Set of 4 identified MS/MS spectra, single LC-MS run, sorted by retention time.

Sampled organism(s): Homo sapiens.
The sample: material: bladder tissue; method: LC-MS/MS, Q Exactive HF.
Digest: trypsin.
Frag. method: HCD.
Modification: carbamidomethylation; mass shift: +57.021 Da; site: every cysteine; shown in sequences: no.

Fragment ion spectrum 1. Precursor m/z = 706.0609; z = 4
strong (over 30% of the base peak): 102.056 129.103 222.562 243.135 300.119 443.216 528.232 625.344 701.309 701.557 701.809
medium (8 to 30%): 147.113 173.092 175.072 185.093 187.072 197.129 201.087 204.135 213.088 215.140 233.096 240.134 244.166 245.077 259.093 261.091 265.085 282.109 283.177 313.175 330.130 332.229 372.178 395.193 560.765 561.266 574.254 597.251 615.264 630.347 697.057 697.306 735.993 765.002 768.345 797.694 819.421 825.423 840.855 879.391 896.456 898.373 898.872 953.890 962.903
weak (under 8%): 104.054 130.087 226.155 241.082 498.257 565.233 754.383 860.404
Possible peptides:
1) (+42.01)-NGSLDSPGKQDTEEDEEEDEKDKGK - very likely
Cleavages seen: 8 of 24
From protein: Nuclear migration protein nudC (NUDC, Q9Y266)
Location: 134-158
Protein's organism: Homo sapiens
Measured neutral mass: 2820.214 Da
Residues the ladder does not order: N1-D5, P7-Q10, T12-E18, D19-D22
Assigned peaks:
102.06,immonium E
129.10,y1-H2O
130.09,y1-NH3
147.11,y1
204.14,y2
332.23,y3
701.56,precursor-H2O++++
701.81,precursor-NH3++++
735.99,y19+++
765.00,y20+++
819.42,y7
840.86,y14++
898.37,y15++
898.87,y15++ isotope
953.89,y16-NH3++

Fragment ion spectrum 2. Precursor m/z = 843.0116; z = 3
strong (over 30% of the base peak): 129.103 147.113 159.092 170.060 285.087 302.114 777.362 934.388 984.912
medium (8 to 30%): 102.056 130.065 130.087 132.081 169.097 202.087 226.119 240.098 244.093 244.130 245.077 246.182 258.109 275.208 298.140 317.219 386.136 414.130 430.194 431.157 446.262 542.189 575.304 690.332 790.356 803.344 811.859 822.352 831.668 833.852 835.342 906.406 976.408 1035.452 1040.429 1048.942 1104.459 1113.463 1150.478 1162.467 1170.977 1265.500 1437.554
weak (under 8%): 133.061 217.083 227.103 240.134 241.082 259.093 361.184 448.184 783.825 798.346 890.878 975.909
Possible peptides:
1) WDEQTSNTKGDDDEESDEEAVK - near certain
Cleavages seen: 19 of 21
From protein: U4/U6 small nuclear ribonucleoprotein Prp3 (PRPF3, O43395)
Location: 604-625
Protein's organism: Homo sapiens
Measured neutral mass: 2526.013 Da
Residues the ladder does not order: T8-K9, G10-D11
Assigned peaks:
102.06,immonium E
129.10,y1-H2O
130.09,y1-NH3
147.11,y1
159.09,immonium W
217.08,ES internal
240.10,EQ-H2O internal
241.08,EE-H2O internal
245.08,DE internal
246.18,y2
258.11,EQ internal
259.09,EE internal
302.11,b2
317.22,y3
431.16,b3
446.26,y4
542.19,b4-NH3
575.30,y5
690.33,y6
777.36,y7
833.85,y15++
890.88,y16++
906.41,y8
934.39,y17++
975.91,y18-H2O++
976.41,y18-NH3++
984.91,y18++
1035.45,y9
1040.43,y19-NH3++
1048.94,y19++
1104.46,y20-H2O++
1113.46,y20++
1150.48,y10
1162.47,y21-NH3++
1170.98,y21++
1265.50,y11
1437.55,y13

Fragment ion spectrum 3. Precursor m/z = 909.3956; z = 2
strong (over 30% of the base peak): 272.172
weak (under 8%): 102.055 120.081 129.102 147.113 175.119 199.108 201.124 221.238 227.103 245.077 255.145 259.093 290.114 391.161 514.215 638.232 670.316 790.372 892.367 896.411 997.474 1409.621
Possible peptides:
1) (+43.01)-YTTPEDATPEPGEDPR - very likely
Cleavages seen: 5 of 15
From protein: Guanine nucleotide-binding protein G(s) subunit alpha isoforms short (GNAS, P63092)
Location: 318-333
Protein's organism: Homo sapiens
Measured neutral mass: 1816.777 Da
Residues the ladder does not order: Y1-T3, P4-T8, P9-E10, P11-D14
Assigned peaks:
102.06,immonium E
175.12,y1
199.11,TP internal
227.10,PE internal
245.08,ED internal
255.15,y2-NH3
272.17,y2
290.11,b2-H2O
391.16,b3-H2O
514.22,PEDAT internal
670.32,y6
896.41,y8
1409.62,y13

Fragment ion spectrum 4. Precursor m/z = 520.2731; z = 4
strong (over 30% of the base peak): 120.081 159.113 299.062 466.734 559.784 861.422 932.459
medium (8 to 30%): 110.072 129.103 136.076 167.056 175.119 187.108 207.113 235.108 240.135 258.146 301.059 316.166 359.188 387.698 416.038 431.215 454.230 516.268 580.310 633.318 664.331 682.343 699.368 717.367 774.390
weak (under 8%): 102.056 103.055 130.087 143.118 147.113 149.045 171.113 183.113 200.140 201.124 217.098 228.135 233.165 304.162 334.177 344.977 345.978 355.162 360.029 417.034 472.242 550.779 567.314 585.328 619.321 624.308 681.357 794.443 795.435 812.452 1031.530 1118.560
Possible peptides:
1) EKDVLNIFSVASGHLYER as its M+1 isotope - very likely
Cleavages seen: 14 of 17
From protein: UDP-glucose:glycoprotein glucosyltransferase 2 (UGGT2, Q9NYU1)
Location: 1227-1244
Protein's organism: Homo sapiens
Measured neutral mass: 2077.063 Da (M+1 peak)
Residues the ladder does not order: E1-K2, D3-V4, L15-Y16
Assigned peaks:
102.06,a1
110.07,immonium H
120.08,immonium F
136.08,immonium Y
143.12,VA-CO internal
159.11,SV-CO internal
171.11,VA internal
175.12,y1
187.11,SV internal
200.14,LN-CO internal
207.11,FS-CO internal
217.10,FS-H2O internal
228.14,LN internal
235.11,FS internal
240.14,b2-H2O
258.15,b2
304.16,y2
316.17,FSV-H2O internal
334.18,FSV internal
355.16,b3-H2O
359.19,y5++
387.70,y6++
431.22,y7++
454.23,b4-H2O
466.73,y8++
472.24,b4
516.27,y9++
550.78,y10-H2O++
559.78,y10++
567.31,b5-H2O
580.31,y4
585.33,b5
624.31,y11-H2O++
633.32,y11++
681.36,b6-H2O
682.34,b6-NH3
699.37,b6
717.37,y5
774.39,y6
794.44,b7-H2O
812.45,b7
861.42,y7
932.46,y8
1031.53,y9
1118.56,y10